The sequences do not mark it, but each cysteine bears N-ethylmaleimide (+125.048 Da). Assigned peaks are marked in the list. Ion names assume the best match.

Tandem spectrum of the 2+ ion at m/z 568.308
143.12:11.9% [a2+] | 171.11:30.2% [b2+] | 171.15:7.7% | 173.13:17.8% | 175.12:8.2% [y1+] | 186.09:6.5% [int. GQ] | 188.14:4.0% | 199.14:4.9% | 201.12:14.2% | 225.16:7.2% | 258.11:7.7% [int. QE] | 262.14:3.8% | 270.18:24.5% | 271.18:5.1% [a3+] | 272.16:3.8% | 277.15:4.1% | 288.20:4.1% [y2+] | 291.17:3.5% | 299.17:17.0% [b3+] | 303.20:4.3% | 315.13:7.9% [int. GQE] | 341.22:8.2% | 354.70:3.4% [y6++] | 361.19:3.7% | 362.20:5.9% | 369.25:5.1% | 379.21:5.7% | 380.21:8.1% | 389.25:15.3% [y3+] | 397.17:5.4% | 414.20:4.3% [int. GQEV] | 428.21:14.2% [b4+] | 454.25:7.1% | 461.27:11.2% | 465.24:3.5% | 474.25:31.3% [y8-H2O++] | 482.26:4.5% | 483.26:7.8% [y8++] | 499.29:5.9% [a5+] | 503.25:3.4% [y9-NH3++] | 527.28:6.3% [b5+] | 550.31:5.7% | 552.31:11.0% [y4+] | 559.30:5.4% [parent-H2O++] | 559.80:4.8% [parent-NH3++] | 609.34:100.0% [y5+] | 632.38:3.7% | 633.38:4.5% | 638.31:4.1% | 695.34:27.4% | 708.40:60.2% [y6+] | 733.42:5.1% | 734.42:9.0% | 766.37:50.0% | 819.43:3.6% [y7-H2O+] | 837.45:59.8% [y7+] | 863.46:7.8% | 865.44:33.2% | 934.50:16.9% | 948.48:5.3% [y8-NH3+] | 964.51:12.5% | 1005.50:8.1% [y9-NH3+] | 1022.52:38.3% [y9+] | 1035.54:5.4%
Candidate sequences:
#1 LGQEVGYTIR: 99%
Modified residues: none
Calculated mass: 1134.6033 Da
Backbone bonds with an ion: 9 of 9
Observed mass: 1134.601 Da

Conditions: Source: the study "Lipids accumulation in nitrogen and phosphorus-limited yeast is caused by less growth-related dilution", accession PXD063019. Species in the dataset: Yarrowia lipolytica and Rhodotorula toruloides. Conditions of this sample: strain: IFO0880; material: cells; method: label-free data-dependent acquisition, Orbitrap Fusion Lumos. Proteins were subjected to digestion with trypsin. Precursor fragmentation: HCD.